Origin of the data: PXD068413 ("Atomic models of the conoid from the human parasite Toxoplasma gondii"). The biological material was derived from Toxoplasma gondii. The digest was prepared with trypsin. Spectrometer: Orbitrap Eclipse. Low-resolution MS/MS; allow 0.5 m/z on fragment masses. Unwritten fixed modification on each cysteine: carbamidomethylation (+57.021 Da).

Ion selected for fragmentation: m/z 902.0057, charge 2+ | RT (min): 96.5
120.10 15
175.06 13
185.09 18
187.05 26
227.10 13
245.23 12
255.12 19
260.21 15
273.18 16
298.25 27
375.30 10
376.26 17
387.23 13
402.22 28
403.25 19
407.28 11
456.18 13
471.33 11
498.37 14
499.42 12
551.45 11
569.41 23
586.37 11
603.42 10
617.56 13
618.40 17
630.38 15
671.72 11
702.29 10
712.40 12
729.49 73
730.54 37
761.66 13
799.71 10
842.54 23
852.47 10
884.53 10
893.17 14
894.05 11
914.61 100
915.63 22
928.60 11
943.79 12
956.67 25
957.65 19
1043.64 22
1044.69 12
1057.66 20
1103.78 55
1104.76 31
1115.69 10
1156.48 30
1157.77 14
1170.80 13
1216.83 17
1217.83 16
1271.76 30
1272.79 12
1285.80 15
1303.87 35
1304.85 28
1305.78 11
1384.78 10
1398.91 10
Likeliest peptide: TTLALSIFNIPTEVQR
Reliability: high
Could also be: n/a
Modified residues: none; Formula: C81H135N21O25; Theoretical neutral mass: 1801.9938 Da; Mass error: +1.7 ppm; Explained intensity: 41%; Organism: Toxoplasma gondii; Observed mass: 1801.997 Da; Order not fixed by the main ion series: T1-A4, P11-R16
Assigned peaks:
mz,ion
120.10,imm(F)
298.25,b3-H2O+
387.23,b4+
569.41,b6-H2O+
729.49,y6+
730.54,y6+ iso1
842.54,y7+
893.17,precursor-H2O++
956.67,y8+
957.65,y8+ iso1
1057.66,b10-NH3+
1103.78,y9+
1104.76,y9+ iso1
1216.83,y10+
1217.83,y10+ iso1
1285.80,y11-H2O+
1303.87,y11+
1304.85,y11+ iso1
1384.78,b13-NH3+
1398.91,y12-H2O+